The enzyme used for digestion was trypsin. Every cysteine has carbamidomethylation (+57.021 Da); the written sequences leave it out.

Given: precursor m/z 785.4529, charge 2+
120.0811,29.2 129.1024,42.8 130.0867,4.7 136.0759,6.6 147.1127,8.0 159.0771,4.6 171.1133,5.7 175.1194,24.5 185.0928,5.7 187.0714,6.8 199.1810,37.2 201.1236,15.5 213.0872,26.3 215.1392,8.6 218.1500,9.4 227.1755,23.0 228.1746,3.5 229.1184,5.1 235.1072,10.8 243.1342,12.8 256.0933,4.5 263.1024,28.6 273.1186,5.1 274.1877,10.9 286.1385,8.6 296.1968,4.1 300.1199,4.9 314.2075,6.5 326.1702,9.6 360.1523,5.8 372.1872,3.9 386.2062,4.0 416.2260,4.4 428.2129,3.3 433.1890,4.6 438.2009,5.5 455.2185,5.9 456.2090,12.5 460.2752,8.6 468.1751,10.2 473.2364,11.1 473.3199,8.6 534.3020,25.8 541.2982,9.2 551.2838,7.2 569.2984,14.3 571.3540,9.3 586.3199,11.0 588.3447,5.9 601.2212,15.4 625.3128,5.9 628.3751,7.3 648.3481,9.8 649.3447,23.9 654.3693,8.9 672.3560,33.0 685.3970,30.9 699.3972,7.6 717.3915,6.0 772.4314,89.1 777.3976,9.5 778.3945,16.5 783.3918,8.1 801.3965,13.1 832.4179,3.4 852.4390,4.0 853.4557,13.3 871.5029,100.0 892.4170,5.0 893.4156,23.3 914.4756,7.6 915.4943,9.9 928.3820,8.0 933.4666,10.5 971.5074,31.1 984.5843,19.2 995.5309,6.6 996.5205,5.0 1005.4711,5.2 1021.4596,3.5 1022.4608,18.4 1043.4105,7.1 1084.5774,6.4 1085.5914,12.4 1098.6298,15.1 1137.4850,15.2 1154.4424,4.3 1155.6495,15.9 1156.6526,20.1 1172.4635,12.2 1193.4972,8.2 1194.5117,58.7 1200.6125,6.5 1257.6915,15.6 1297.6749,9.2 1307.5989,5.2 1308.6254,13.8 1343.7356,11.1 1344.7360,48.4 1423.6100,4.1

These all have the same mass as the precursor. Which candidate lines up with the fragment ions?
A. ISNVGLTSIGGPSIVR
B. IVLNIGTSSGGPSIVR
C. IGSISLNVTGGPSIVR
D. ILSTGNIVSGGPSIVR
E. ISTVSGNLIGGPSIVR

D

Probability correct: 99%
Explained peaks:
  871.50 y9
  772.43 y8
  199.18 a2
  685.40 y7
  175.12 y1
  227.18 b2
  1156.65 y12+i
  984.58 y10
  1155.65 y12
  1098.63 y11
  569.30 b6-NH3
  1343.74 y14
  586.32 b6
  274.19 y2
  571.35 y5
  541.30 y11-NH3^2
  699.40 b7
  628.38 y6
  314.21 b3
  360.15 internal STGN
  273.12 internal TGN
  296.20 b3-H2O
  386.21 internal TGNI